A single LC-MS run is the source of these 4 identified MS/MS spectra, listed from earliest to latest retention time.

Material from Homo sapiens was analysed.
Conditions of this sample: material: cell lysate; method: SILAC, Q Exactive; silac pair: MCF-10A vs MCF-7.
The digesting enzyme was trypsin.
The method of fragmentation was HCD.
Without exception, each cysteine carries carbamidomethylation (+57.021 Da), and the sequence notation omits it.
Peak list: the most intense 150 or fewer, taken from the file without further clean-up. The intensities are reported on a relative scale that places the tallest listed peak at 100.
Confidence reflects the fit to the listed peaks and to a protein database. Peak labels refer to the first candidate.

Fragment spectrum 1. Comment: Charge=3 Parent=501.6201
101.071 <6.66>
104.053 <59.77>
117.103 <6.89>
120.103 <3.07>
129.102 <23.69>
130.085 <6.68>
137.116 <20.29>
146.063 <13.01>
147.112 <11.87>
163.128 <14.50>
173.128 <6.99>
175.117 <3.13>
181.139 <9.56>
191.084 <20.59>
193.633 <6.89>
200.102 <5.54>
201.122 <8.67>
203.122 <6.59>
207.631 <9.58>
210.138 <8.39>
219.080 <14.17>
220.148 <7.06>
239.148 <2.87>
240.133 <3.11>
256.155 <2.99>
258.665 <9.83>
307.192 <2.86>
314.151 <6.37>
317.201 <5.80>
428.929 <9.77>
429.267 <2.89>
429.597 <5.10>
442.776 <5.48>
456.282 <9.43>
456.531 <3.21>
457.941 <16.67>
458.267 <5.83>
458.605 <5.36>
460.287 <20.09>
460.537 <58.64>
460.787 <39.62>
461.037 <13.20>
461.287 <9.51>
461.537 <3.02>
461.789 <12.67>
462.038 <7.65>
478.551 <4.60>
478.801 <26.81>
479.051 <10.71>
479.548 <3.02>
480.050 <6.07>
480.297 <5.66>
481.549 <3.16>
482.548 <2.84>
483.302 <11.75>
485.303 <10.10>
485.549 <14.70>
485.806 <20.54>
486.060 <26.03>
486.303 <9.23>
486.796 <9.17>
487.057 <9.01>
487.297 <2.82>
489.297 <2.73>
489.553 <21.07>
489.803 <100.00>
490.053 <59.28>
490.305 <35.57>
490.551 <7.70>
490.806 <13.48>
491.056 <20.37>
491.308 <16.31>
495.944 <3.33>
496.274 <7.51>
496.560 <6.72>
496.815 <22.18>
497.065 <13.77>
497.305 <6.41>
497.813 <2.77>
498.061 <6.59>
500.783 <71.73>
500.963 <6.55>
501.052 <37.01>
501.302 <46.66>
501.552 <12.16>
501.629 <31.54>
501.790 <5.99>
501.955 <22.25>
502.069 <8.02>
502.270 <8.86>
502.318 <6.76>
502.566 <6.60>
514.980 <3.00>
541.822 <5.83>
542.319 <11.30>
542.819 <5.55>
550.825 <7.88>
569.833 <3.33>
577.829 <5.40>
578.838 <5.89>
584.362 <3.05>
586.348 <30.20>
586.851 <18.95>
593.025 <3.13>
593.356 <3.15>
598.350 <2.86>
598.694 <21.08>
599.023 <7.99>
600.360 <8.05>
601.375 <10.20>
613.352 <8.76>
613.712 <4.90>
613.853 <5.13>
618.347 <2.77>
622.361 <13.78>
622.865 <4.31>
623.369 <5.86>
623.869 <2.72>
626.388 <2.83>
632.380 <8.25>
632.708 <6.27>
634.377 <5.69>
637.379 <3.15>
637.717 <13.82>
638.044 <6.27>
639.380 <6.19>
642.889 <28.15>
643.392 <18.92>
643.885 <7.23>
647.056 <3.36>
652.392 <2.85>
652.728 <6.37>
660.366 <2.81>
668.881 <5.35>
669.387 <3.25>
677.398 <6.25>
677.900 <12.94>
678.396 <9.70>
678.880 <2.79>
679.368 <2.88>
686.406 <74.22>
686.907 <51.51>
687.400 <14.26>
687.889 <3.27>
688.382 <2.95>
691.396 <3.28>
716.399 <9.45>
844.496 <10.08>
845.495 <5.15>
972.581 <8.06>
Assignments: 147.112 -> y(1) +K, 601.375 -> y(5), 716.399 -> y(6) +D, 844.496 -> y(7) +K, 972.581 -> y(8) +K, 486.796 -> y(8)^2, 550.825 -> y(9)^2 +Q, 586.348 -> y(10)^2 +A, 642.889 -> y(11)^2 +L, 428.929 -> y(11)^3, 686.406 -> y(12)^2 +S, 457.941 -> y(12)^3, 219.080 -> b(2) +MS, 678.880 -> b(12)^2, 129.102 -> y(1)-H2O, 130.085 -> y(1)-NH3, 584.362 -> y(5)-NH3, 541.822 -> y(9)-H2O^2, 542.319 -> y(9)-NH3^2, 577.829 -> y(10)-NH3^2, 634.377 -> y(11)-NH3^2, 677.398 -> y(12)-H2O^2, 677.900 -> y(12)-NH3^2, 314.151 -> b(3)-H2O, 191.084 -> a(2), 495.944 -> p-NH3^3, 101.071 -> immonium Q, 104.053 -> immonium M, 429.267 -> y(11)^3 iso1, 487.297 -> y(8)^2 iso1, 542.819 -> y(9)-NH3^2 iso1, 586.851 -> y(10)^2 iso1, 643.392 -> y(11)^2 iso1, 678.396 -> y(12)-NH3^2 iso1, 686.907 -> y(12)^2 iso1, 845.495 -> y(7) iso1
Call: MSLAQKKDRVAQK
Confidence: secure, 99%
Alternatives: nothing close
Modified residues: none
Share of listed intensity explained: 29%
Protein's organism: Homo sapiens

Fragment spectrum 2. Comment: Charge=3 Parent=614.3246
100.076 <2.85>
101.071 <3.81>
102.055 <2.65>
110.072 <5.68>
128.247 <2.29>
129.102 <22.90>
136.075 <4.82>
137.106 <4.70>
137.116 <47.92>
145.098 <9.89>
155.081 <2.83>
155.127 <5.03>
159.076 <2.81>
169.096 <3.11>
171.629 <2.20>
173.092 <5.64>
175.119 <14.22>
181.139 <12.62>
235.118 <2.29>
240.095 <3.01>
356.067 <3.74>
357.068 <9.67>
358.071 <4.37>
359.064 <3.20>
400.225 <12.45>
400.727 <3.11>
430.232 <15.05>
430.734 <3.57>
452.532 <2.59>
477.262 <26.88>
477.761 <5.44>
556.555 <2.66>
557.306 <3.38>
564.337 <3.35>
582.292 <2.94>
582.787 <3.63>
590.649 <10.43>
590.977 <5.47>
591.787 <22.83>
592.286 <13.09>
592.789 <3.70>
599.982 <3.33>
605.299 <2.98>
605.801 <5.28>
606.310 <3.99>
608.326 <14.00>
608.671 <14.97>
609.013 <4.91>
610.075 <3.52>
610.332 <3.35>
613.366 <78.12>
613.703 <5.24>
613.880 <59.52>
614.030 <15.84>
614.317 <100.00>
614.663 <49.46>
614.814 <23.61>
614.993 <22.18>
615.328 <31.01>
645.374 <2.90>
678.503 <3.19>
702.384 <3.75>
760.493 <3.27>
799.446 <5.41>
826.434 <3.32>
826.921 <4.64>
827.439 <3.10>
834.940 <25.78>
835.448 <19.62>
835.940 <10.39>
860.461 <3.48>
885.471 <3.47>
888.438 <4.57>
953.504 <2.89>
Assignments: 175.119 -> y(1) +R, 645.374 -> y(6), 702.384 -> y(7) +G, 799.446 -> y(8) +P, 400.225 -> y(8)^2, 953.504 -> y(10) +PG, 477.262 -> y(10)^2, 834.940 -> y(17)^2, 885.471 -> y(18)^2 +T, 590.649 -> y(18)^3, 173.092 -> b(2) +AT, 888.438 -> b(9), 557.306 -> y(5)-NH3, 826.434 -> y(17)-NH3^2, 155.081 -> b(2)-H2O, 145.098 -> a(2), 860.461 -> a(9), 608.326 -> p-H2O^3, 101.071 -> immonium Q, 400.727 -> y(8)^2 iso1, 477.761 -> y(10)^2 iso1, 835.448 -> y(17)^2 iso1
Call: ATGGN[+0.9840]RTKTPGPGAQSALR
Confidence: probable, 90%
Alternatives: nothing close
Modified residues: deamidation on N5
Share of listed intensity explained: 22%
Protein's organism: Homo sapiens

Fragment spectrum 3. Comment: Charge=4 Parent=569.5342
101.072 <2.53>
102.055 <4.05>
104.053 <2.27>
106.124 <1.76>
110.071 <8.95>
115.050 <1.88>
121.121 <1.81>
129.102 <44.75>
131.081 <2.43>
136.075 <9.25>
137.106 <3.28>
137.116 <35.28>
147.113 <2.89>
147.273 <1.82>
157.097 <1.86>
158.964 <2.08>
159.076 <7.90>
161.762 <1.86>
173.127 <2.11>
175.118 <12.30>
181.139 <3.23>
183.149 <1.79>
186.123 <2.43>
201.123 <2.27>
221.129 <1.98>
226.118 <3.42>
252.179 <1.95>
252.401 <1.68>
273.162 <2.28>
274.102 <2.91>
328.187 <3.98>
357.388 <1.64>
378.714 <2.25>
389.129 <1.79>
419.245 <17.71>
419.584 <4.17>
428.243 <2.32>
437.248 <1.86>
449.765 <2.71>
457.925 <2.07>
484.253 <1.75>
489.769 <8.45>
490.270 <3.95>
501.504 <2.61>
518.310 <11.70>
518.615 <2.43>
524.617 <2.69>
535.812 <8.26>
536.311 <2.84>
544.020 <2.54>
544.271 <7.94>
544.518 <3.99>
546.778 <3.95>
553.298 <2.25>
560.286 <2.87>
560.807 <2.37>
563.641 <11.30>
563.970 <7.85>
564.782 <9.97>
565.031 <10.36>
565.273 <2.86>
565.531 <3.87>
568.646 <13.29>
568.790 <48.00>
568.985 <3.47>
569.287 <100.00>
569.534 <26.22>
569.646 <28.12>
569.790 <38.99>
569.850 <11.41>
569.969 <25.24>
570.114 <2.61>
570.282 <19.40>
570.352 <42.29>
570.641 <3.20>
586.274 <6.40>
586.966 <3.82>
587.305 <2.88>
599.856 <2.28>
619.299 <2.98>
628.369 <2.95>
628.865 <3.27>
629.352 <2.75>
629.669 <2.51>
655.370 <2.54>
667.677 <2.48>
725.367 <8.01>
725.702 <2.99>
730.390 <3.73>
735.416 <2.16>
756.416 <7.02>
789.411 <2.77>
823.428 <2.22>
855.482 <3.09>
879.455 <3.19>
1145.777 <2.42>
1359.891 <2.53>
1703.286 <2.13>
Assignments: 175.118 -> y(1) +R, 419.245 -> y(3) +MI, 518.310 -> y(4) +V, 655.370 -> y(5) +H, 328.187 -> y(5)^2, 756.416 -> y(6) +T, 378.714 -> y(6)^2, 855.482 -> y(7) +V, 428.243 -> y(7)^2, 535.812 -> y(9)^2 +SK, 599.856 -> y(10)^2 +K, 628.369 -> y(11)^2 +G, 524.617 -> y(14)^3 +SND, 879.455 -> y(16)^2 +GE, 667.677 -> y(18)^3 +DK, 544.020 -> y(20)^4 +GD, 159.076 -> b(2) +TG, 274.102 -> b(3) +D, 389.129 -> b(4) +D, 586.274 -> b(17)^3, 619.299 -> b(18)^3 +V, 131.081 -> a(2), 564.782 -> p-H2O^4, 565.031 -> p-NH3^4, 569.287 -> p^4, 437.248 -> VTHV internal, 102.055 -> immonium E, 104.053 -> immonium M, 110.071 -> immonium H, 536.311 -> y(9)^2 iso1, 544.271 -> y(20)^4 iso1, 544.518 -> y(20)^4 iso2, 569.534 -> p^4 iso1, 569.790 -> p^4 iso2, 628.865 -> y(11)^2 iso1
Call: TGDDKGESNDGKSKVTHVMIR via the M+1 peak
Confidence: probable, 90%
Alternatives: nothing close
Modified residues: none
Share of listed intensity explained: 43%
Protein's organism: Homo sapiens

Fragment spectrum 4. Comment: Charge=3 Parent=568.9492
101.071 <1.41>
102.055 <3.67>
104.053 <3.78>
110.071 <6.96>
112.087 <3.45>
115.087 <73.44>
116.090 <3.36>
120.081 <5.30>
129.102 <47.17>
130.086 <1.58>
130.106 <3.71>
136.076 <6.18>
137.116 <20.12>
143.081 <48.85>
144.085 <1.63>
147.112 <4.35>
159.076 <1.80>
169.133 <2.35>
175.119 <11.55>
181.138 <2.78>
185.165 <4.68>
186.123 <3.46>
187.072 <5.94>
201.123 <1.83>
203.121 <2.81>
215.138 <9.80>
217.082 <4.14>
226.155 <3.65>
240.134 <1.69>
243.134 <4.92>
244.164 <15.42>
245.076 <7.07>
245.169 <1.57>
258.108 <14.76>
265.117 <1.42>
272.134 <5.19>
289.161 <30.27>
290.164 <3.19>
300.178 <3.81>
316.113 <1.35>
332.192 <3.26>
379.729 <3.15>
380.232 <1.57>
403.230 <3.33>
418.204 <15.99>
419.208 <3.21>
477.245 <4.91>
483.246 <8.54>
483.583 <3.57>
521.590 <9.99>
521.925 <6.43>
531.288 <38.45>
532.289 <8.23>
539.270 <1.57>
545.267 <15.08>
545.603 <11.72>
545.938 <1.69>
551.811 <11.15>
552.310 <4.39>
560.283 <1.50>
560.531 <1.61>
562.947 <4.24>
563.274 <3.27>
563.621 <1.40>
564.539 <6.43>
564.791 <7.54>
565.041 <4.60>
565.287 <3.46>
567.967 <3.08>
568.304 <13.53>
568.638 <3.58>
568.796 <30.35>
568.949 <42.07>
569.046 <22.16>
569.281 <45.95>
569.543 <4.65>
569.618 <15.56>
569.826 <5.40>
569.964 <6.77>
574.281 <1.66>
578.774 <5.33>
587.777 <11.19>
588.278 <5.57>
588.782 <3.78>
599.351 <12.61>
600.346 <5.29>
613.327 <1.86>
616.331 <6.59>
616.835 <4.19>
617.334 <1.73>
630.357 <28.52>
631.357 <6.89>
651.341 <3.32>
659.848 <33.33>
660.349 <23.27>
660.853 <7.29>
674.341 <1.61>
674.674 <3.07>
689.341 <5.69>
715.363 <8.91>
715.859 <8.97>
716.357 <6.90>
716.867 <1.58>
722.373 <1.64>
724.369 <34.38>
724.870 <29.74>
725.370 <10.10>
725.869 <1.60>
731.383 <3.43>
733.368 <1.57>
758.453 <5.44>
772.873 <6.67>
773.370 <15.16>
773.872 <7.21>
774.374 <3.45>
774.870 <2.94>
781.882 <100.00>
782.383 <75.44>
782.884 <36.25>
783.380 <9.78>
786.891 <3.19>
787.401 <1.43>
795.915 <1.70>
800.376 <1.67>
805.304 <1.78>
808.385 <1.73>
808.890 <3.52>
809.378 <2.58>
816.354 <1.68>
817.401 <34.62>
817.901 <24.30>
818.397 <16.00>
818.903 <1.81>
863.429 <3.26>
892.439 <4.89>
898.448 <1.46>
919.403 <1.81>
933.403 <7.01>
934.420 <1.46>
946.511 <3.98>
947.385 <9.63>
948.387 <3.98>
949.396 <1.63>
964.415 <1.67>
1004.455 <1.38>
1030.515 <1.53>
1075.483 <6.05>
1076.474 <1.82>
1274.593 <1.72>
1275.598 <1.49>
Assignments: 175.119 -> y(1) +R, 289.161 -> y(2) +N, 418.204 -> y(3) +E, 531.288 -> y(4) +I, 630.357 -> y(5) +V, 758.453 -> y(6) +K, 379.729 -> y(6)^2, 946.511 -> y(8) +GM, 551.811 -> y(9)^2 +R, 616.331 -> y(10)^2 +E, 659.848 -> y(11)^2 +S, 724.369 -> y(12)^2 +E, 483.246 -> y(12)^3, 781.882 -> y(13)^2 +D, 521.590 -> y(13)^3, 817.401 -> y(14)^2 +A, 545.267 -> y(14)^3, 143.081 -> b(2) +AA, 258.108 -> b(3) +D, 816.354 -> b(8), 947.385 -> b(9) +M, 1075.483 -> b(10) +K, 587.777 -> b(11)^2 +V, 272.134 -> y(2)-NH3, 613.327 -> y(5)-NH3, 715.363 -> y(12)-H2O^2, 715.859 -> y(12)-NH3^2, 772.873 -> y(13)-H2O^2, 773.370 -> y(13)-NH3^2, 808.890 -> y(14)-NH3^2, 578.774 -> b(11)-H2O^2, 115.087 -> a(2), 562.947 -> p-H2O^3, 563.274 -> p-NH3^3, 568.949 -> p^3, 159.076 -> AD-CO internal, 187.072 -> AD internal, 215.138 -> IE-CO internal, 217.082 -> ES internal, 243.134 -> IE internal, 245.076 -> DE internal, 316.113 -> ADE internal, 102.055 -> immonium E, 104.053 -> immonium M, 112.087 -> immonium R-NH3, 116.090 -> a(2) iso1, 144.085 -> b(2) iso1, 290.164 -> y(2) iso1, 380.232 -> y(6)^2 iso1, 419.208 -> y(3) iso1, 483.583 -> y(12)^3 iso1, 521.925 -> y(13)^3 iso1, 532.289 -> y(4) iso1, 545.603 -> y(14)^3 iso1, 545.938 -> y(14)^3 iso2, 552.310 -> y(9)^2 iso1, 569.281 -> p^3 iso1, 569.618 -> p^3 iso2, 588.278 -> b(11)^2 iso1, 588.782 -> b(11)^2 iso2, 616.835 -> y(10)^2 iso1, 617.334 -> y(10)^2 iso2, 631.357 -> y(5) iso1, 660.349 -> y(11)^2 iso1, 660.853 -> y(11)^2 iso2, 716.357 -> y(12)-NH3^2 iso1, 724.870 -> y(12)^2 iso1, 725.370 -> y(12)^2 iso2, 725.869 -> y(12)^2 iso3, 773.872 -> y(13)-NH3^2 iso1, 774.374 -> y(13)-NH3^2 iso2, 774.870 -> y(13)-NH3^2 iso3, 782.383 -> y(13)^2 iso1, 782.884 -> y(13)^2 iso2, 783.380 -> y(13)^2 iso3, 817.901 -> y(14)^2 iso1, 818.397 -> y(14)^2 iso2, 818.903 -> y(14)^2 iso3, 948.387 -> b(9) iso1, 949.396 -> b(9) iso2
Call: AADESERGMKVIENR
Confidence: secure, 99%
Alternatives: nothing close
Modified residues: none
Share of listed intensity explained: 76%